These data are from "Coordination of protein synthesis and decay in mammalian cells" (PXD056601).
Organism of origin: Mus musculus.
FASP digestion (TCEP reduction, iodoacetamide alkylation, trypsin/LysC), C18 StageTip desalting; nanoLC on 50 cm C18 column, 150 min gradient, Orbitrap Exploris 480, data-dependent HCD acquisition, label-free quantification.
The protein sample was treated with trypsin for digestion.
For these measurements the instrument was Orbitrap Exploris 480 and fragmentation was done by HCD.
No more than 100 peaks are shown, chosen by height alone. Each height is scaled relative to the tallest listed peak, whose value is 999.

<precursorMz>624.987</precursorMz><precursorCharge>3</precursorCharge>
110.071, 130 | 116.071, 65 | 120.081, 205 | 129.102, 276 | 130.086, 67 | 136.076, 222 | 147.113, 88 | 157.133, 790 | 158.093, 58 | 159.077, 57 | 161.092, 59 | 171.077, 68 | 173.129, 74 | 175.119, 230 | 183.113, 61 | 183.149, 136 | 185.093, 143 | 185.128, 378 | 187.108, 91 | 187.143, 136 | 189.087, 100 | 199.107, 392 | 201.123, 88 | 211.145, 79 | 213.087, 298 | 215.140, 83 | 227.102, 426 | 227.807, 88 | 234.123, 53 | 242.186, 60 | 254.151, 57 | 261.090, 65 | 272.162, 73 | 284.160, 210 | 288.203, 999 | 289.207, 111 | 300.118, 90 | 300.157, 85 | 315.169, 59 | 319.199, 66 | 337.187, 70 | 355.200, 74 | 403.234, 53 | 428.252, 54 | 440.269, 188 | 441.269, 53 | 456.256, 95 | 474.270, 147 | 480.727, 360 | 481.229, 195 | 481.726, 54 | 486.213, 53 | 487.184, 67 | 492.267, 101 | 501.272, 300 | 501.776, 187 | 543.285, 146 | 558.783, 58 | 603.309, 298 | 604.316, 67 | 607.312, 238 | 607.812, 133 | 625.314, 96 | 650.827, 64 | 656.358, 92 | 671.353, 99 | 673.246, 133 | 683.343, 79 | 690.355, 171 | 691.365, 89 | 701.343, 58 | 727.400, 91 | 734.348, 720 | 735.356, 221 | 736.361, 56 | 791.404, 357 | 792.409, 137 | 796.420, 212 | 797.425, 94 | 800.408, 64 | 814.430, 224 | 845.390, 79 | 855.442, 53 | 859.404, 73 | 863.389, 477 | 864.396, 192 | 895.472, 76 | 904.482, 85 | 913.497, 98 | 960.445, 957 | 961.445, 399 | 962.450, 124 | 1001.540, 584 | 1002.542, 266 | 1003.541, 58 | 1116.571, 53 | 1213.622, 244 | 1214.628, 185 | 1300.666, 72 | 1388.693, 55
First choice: ALSTLSSPDPLTFSHATK, probability 90%
Elemental formula: C83H133N21O28
Theoretical neutral mass: 1871.9629 Da
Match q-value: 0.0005
Protein match: PH-interacting protein (Phip, Q8VDD9)
Position in protein: 1554-1571
Taxon: Mus musculus
Peak assignments: Imm-H (110.071), y2-17(2+) (116.071), Imm-F (120.081), y1-18 (129.102), y1-17 (130.086), y1 (147.113), a2 (157.133), b2 (185.128), b3-18 (254.151), b3 (272.162), internal SPD (300.118), y3 (319.199), b4-18 (355.200), y4 (456.256), y9-18(2+) (492.267), y9(2+) (501.272), y9(2+)+i (501.776), y5 (543.285), y10(2+) (558.783), y11(2+) (607.312), y11(2+)+i (607.812), y12(2+) (650.827), y6 (690.355), y7 (791.404), y7+i (792.409), y8 (904.482), y9 (1001.540), y9+i (1002.542), y9+2i (1003.541), y10 (1116.571), y11 (1213.622), y11+i (1214.628), y12 (1300.666)
Likely interfering peptide: LKGEIDASVPEMEADLR (3+, m/z 624.98): y1 (175.119), b2 (242.186), y2 (288.203), b4 (428.252), y4 (474.270), y5 (603.309), b6 (656.358), b7 (727.400), y6 (734.348), b8 (814.430), y7 (863.389), b9 (913.497), y8 (960.445)